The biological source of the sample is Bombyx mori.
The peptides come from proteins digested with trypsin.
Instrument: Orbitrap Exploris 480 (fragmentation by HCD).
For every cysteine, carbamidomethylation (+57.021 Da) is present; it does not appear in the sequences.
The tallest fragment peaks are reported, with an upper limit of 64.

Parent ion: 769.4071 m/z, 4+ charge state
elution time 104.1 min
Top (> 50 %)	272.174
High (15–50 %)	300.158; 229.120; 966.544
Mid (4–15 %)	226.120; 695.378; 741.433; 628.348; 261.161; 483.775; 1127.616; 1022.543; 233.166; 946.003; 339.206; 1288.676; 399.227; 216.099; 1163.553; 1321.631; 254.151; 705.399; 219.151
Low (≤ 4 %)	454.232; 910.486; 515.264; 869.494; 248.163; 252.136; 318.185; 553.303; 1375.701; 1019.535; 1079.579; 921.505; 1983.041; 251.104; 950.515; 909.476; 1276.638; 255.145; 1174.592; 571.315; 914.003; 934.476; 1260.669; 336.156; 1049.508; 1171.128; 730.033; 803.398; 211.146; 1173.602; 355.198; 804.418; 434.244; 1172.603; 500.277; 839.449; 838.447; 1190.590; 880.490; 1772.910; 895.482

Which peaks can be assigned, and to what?
272.174 y2 +PR, 515.264 y4 +QD, 628.348 y5 +L, 741.433 y6 +L, 869.494 y7 +Q, 966.544 y8 +P, 483.775 y8 2+, 950.515 y18 2+, 1022.543 y20 2+ +GS, 1127.616 y22 2+ +PL, 1171.128 y23 2+ +S, 229.120 b2 +DI, 300.158 b3 +A, 399.227 b4 +V, 500.277 b5 +T, 571.315 b6 +A, 1019.535 b21 2+, 255.145 y2-NH3, 553.303 b6-H2O, 803.398 b8-H2O, 211.146 int(PL), 226.120 int(PQ), 251.104 int(YS), 336.156 int(TAY), 339.206 int(PQL), 355.198 int(SPLG), 454.232 int(LQDP), 695.378 int(PQLLQD)

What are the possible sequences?
DIAVTAYSPLGSPDRPGAAPTAPQLLQDPR, 99%

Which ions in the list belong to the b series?
b2, b3, b4, b5, b6 and b21.